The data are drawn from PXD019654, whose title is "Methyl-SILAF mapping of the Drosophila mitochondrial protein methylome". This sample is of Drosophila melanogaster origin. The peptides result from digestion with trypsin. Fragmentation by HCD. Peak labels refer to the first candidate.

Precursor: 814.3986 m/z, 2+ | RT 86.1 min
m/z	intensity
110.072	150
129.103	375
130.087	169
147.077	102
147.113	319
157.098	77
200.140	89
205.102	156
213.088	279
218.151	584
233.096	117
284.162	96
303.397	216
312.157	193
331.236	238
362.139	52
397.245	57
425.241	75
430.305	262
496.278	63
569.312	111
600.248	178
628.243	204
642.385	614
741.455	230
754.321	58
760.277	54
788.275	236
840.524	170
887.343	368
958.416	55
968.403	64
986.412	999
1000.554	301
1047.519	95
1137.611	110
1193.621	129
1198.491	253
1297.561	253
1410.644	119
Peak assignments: b(8) = 986.412 | y(6) = 642.385 | y(2) = 218.151 | y(1)-H2O = 129.103 | b(7) = 887.343 | y(1) = 147.113 | y(9) = 1000.554 | int. PD = 213.088 | y(4) = 430.305 | b(10) = 1198.491 | b(11) = 1297.561 | y(3) = 331.236 | b(6) = 788.275 | y(7) = 741.455 | b(5) = 628.243 | int. VPD = 312.157 | a(5) = 600.248 | y(8) = 840.524 | y(1)-NH3 = 130.087 | a(2) = 205.102 | Imm-H = 110.072 | b(12) = 1410.644 | b(2) = 233.096 | y(10)^2+ = 569.312 | y(10) = 1137.611 | y(2)-H2O = 200.140 | int. PDVI = 425.241 | b(8)-H2O = 968.403 | int. PDVIA = 496.278 | a(8) = 958.416 | a(6) = 760.277 | b(3) = 362.139
Proposed peptide: TMEEHC(cam)VVPDVIAK - confident, 99%
PTMs: carbamidomethylation on C6; Precursor mass error: +5.0 ppm; Matched intensity: 90%; Cleavages seen: 11 of 13; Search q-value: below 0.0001; Protein's organism: Drosophila melanogaster; Observed mass: 1626.783 Da; Stretches of unproven order: T1-M2, P9-D10